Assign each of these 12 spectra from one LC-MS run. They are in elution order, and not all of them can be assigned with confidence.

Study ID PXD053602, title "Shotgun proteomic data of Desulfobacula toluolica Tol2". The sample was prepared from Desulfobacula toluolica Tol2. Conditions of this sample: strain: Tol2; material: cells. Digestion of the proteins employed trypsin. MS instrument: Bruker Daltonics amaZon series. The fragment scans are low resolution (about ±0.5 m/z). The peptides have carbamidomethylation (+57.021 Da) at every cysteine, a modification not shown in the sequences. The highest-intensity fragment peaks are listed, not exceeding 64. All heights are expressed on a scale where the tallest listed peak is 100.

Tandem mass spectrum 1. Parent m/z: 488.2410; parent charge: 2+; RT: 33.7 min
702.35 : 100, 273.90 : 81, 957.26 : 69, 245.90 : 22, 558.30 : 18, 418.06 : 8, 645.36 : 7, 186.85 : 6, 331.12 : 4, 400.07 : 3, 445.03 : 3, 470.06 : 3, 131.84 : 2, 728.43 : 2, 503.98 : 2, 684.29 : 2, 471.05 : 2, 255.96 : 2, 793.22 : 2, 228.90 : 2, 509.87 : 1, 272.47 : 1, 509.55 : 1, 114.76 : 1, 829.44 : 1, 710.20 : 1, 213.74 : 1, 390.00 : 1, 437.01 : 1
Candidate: SWGSPNVTK (prob. 0.95)
Formula: C43H66N12O14 | Intensity explained: 41% | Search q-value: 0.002 | Order not shown by the fragments: P5-K9
Ions assigned:
b3	331.12
b4-H2O	400.07
b4	418.06
y8++	445.03
y5	558.30
y6	645.36
y7	702.35

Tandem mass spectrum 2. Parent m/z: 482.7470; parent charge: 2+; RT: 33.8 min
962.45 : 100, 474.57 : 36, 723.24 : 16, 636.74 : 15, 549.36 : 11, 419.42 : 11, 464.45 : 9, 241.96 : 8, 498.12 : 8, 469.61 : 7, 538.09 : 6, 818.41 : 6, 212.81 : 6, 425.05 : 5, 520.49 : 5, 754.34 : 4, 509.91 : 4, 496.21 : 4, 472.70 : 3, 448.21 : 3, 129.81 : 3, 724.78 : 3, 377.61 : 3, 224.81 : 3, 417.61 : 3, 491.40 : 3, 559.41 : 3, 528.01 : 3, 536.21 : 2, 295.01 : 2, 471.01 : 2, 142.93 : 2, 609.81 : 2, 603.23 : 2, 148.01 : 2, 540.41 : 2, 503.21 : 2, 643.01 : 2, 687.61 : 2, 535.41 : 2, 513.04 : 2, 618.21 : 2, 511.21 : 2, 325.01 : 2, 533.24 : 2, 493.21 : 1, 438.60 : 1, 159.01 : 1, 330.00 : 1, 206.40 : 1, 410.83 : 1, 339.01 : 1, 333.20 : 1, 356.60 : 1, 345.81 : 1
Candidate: LQNLAYDK (prob. 0.55)
Ions assigned:
b2	241.96
y3	425.05
parent-NH3++	474.57
y4	496.21
y6	723.24
b7	818.41

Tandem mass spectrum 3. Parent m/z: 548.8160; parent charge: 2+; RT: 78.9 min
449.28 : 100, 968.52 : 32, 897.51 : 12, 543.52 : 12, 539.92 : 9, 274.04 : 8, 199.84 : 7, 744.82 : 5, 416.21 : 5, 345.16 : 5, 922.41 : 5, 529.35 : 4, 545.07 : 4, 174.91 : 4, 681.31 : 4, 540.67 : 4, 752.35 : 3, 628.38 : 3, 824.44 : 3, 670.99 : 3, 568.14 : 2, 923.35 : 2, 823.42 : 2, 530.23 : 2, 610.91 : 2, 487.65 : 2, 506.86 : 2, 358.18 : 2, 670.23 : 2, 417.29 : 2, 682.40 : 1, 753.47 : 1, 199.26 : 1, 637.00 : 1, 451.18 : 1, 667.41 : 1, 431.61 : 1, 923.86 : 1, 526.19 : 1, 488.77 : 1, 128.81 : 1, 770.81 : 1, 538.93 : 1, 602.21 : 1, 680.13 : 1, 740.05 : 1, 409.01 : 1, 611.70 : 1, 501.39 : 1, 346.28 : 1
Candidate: GAAPGDVLAAVR (prob. 0.98)
Formula: C47H81N15O15 | Intensity explained: 74% | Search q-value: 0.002 | Order not shown by the fragments: G1-A2, P4-D6
Ions assigned:
y2	274.04
y3	345.16
y4	416.21
y4 iso1	417.29
y9++	449.28
y5	529.35
parent-H2O++	539.92
b7	568.14
y6	628.38
b8	681.31
b8 iso1	682.40
b9	752.35
b9 iso1	753.47
b10	823.42
y9	897.51
b11	922.41
b11 iso1	923.35
y10	968.52

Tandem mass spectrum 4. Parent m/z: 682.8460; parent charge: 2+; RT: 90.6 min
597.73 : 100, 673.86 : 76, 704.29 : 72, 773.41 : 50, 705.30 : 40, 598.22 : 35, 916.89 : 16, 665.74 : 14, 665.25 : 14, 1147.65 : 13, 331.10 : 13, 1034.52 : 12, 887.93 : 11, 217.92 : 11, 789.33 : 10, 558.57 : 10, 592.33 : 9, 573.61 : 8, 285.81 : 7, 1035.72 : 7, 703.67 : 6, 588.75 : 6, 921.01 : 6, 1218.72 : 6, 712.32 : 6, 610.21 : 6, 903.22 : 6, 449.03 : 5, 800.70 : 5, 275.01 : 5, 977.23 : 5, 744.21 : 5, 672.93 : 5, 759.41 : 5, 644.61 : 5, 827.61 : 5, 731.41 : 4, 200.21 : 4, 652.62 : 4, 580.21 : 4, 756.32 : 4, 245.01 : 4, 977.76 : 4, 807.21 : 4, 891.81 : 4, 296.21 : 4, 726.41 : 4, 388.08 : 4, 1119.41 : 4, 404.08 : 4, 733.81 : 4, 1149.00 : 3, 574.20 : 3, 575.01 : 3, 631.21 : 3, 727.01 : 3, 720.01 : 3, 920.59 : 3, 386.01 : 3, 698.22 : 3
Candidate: GLCGGFNTNLIAK (prob. 0.99)
Formula: C59H97N17O18S | Intensity explained: 47% | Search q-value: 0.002 | Order not shown by the fragments: G1-L2, C3-G4, N7-T8, N9-I11
Ions assigned:
y2-H2O	200.21
y2	217.92
b3 or y3	331.10
b4	388.08
y5	558.57
b6-H2O	574.20
b6	592.33
y11++	597.73
parent-H2O++	673.86
y7	773.41
b8-H2O	789.33
b8	807.21
y8	920.59
y10 or b10	1034.52
b11	1147.65
b12	1218.72

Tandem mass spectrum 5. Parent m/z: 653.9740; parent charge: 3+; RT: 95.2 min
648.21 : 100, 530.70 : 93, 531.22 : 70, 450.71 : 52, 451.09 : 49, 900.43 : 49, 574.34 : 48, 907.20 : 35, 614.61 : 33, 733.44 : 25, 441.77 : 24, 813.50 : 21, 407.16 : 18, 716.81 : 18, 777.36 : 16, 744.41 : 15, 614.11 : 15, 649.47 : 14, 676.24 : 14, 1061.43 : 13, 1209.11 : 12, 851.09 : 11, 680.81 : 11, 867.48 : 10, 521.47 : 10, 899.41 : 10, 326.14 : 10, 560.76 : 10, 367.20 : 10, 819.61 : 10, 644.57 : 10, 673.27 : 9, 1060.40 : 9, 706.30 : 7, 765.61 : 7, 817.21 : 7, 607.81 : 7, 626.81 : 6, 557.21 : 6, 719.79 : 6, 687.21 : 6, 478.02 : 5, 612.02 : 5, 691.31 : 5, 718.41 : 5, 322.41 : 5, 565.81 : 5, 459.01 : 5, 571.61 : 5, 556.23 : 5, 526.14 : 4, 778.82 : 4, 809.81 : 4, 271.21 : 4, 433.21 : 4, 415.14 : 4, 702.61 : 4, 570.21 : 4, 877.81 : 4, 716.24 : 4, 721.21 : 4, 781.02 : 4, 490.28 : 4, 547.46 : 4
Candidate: RPPLDAYSPDDPNDFIK (prob. 0.98)
Formula: C88H130N22O29 | Intensity explained: 56% | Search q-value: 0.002 | Order not shown by the fragments: R1-D5, P9-D11, P12-N13
Ions assigned:
b6++	326.14
y6++	367.20
y3 or b7++	407.16
b8-H2O++	441.77
b8++	450.71
b9-H2O++	490.28
y9++	530.70
y10++	574.34
b11++	614.61
parent-H2O+++	648.21
y12++	691.31
b13++	719.79
y6	733.44
b14++	777.36
b7	813.50
b15++	851.09
b8	900.43
b16++	907.20
y9	1060.40

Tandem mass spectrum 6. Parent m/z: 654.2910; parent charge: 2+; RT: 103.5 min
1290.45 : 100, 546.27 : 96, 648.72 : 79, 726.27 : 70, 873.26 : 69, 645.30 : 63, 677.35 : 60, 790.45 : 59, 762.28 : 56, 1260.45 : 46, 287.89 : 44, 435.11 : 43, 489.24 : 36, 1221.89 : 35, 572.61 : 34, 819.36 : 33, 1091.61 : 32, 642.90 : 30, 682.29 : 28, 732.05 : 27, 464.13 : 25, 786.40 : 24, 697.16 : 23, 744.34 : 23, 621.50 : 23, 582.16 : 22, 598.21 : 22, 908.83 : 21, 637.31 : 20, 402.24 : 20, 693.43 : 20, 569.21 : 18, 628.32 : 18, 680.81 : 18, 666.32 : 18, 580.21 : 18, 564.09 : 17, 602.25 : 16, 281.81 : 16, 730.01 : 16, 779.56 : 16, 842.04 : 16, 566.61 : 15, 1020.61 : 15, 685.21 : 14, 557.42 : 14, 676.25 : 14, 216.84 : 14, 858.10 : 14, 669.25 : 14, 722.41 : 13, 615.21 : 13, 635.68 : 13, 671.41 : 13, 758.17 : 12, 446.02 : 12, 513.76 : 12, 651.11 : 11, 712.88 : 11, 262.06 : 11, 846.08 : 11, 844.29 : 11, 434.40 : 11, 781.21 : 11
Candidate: SEAFFDFDSSR (prob. 0.90)
Formula: C58H78N14O21 | Intensity explained: 27% | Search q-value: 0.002 | Order not shown by the fragments: S1-E2, A3-F4, D8-S9, S10-R11
Ions assigned:
y2	262.06
b4	435.11
y4	464.13
y9++	546.27
b5-H2O	564.09
b5	582.16
parent-H2O++	645.30
a6	669.25
b6	697.16
y6	726.27
b7	844.29
y7	873.26

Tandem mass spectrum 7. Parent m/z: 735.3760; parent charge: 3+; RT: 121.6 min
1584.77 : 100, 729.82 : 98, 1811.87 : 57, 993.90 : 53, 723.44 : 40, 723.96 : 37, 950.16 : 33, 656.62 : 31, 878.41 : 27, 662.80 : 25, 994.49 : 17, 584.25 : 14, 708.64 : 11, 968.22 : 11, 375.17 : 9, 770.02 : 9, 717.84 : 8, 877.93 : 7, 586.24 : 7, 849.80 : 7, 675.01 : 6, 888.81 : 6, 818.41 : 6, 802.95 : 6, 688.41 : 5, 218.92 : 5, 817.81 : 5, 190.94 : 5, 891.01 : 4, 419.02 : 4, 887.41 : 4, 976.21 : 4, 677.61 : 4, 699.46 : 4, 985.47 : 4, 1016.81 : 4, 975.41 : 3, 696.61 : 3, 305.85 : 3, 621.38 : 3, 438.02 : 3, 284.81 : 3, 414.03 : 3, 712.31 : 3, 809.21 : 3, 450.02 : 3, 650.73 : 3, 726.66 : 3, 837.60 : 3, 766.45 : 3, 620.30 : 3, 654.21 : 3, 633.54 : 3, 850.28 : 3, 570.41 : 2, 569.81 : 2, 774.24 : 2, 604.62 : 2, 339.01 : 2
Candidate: AFSSGGLDPAYMGLGPVPAIRK (prob. 0.90)
Formula: C100H158N26O28S | Intensity explained: 47% | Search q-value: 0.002 | Order not shown by the fragments: A1-F2, G6-L7, D8-Y11, M12-L14, G15-V17, P18-K22
Ions assigned:
a2	190.94
b2	218.92
b3	305.85
b4-H2O	375.17
b5	450.02
y11++	569.81
y5	584.25
y18+++	604.62
b7	620.30
y20+++	662.80
y8	837.60
b18-H2O++	850.28
y17++	878.41
y19++	950.16
y20++	993.90
y15	1584.77
y18	1811.87

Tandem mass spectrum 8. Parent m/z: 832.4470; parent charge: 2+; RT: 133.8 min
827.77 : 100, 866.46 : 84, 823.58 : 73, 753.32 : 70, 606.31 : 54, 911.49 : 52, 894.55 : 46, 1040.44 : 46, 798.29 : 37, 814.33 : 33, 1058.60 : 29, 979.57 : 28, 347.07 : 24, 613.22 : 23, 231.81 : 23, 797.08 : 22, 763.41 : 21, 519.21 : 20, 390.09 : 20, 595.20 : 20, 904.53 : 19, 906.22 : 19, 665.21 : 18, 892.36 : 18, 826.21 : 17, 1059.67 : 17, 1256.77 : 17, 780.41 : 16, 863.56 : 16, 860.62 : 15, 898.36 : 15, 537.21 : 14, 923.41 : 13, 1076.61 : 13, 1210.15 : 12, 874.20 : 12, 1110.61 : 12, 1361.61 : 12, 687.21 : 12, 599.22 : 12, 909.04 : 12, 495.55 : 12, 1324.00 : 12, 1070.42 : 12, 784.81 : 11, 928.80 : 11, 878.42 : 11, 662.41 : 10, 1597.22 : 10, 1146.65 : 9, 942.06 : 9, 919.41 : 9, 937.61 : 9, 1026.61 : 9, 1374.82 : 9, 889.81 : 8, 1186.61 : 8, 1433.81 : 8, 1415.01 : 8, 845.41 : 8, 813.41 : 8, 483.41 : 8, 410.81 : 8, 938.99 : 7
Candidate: GGLLNETLLFSESAGR (prob. 0.99)
Formula: C72H118N20O25 | Intensity explained: 42% | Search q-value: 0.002 | Order not shown by the fragments: G1-L4, N5-T7, A14-R16
Ions assigned:
y4	390.09
y5	519.21
y6	606.31
y12++	662.41
y7	753.32
b8-H2O	780.41
b8	798.29
parent-H2O++	823.58
y8	866.46
b9-NH3	894.55
b9	911.49
y9	979.57
b10	1058.60
b10 iso1	1059.67
b13	1361.61

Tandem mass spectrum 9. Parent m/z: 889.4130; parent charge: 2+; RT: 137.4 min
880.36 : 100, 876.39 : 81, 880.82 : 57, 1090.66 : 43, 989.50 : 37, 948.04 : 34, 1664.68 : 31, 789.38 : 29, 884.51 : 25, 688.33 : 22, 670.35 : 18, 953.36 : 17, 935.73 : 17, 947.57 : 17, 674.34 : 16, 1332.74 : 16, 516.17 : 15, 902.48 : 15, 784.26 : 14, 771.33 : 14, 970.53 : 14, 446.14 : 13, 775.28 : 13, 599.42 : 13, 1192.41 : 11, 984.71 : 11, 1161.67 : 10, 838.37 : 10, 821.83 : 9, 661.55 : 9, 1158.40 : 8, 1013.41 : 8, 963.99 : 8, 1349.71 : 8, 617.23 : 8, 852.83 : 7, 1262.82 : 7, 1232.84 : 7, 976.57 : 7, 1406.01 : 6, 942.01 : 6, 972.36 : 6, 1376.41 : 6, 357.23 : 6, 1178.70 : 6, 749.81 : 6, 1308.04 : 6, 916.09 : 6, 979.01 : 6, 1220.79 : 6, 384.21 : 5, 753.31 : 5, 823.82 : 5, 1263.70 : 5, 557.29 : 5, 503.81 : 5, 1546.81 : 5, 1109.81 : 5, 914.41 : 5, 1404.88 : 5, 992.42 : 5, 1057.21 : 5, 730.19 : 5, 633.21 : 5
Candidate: no peptide assigned

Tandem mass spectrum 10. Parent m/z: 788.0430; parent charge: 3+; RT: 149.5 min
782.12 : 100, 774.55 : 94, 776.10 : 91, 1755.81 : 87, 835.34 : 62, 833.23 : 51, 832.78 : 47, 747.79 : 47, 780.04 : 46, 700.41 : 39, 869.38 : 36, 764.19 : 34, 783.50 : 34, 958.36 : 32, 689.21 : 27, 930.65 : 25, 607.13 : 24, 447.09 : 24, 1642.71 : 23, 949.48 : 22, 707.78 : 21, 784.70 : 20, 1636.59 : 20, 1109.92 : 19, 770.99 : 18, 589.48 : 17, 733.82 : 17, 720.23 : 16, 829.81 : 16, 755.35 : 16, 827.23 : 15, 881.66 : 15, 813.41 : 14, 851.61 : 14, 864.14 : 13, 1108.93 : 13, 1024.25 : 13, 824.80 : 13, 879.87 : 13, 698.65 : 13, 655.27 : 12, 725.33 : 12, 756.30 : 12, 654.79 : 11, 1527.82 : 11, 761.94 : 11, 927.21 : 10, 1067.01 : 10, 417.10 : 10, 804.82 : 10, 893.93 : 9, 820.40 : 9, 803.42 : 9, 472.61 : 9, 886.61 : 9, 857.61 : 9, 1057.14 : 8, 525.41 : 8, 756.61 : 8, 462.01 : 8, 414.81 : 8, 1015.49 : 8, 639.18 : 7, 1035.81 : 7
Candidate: EGFLEINPVDAQTLDICDGQK (prob. 0.98)
Formula: C101H160N26O37S | Intensity explained: 42% | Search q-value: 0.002 | Order not shown by the fragments: E1-F3, L4-E5, P8-A11, C17-K21
Ions assigned:
y4 or b4	447.09
y9++	525.41
y10++	589.48
y5	607.13
b6	689.21
b13++	707.78
y6	720.23
b14-H2O++	755.35
b14++	764.19
y14++	780.04
parent-H2O+++	782.12
b7	803.42
y7	835.34
b16-H2O++	869.38
y16++	893.93
b17-H2O++ or y17-H2O++	949.48
y17++ or b17++	958.36
y18++	1015.49
b15	1642.71
b16	1755.81

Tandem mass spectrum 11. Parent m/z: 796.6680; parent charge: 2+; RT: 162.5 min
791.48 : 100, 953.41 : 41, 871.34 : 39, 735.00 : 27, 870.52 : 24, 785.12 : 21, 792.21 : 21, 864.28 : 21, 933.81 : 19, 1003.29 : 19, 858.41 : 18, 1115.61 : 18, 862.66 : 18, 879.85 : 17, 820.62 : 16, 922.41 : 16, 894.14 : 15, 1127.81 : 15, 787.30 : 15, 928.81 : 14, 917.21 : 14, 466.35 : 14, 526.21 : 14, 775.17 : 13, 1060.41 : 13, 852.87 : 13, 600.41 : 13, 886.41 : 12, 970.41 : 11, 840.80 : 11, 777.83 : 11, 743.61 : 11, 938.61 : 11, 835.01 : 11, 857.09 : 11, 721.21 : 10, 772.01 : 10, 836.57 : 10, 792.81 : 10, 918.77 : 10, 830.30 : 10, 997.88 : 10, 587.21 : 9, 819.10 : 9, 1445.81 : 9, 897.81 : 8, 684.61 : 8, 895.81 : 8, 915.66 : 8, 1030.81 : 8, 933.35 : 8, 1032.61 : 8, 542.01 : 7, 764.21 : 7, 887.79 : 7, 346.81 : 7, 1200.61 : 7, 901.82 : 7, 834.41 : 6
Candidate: no reliable match

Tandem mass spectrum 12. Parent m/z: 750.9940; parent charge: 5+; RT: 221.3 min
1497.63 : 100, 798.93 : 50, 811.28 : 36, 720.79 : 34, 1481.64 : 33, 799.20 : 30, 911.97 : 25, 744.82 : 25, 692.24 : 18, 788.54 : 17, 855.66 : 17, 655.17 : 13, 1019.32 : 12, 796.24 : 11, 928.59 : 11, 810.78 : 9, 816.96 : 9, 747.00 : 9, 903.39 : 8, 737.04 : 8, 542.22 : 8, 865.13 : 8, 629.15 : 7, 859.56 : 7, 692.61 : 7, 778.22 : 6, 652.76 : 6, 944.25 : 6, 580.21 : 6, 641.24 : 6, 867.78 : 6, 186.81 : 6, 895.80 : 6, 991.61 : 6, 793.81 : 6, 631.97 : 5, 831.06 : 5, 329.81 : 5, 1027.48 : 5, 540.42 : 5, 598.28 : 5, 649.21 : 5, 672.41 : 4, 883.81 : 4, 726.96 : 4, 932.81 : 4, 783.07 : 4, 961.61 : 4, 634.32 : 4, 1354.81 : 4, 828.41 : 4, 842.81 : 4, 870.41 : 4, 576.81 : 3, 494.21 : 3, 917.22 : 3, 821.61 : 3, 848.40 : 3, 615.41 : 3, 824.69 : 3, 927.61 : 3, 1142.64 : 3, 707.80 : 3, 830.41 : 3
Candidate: no confident match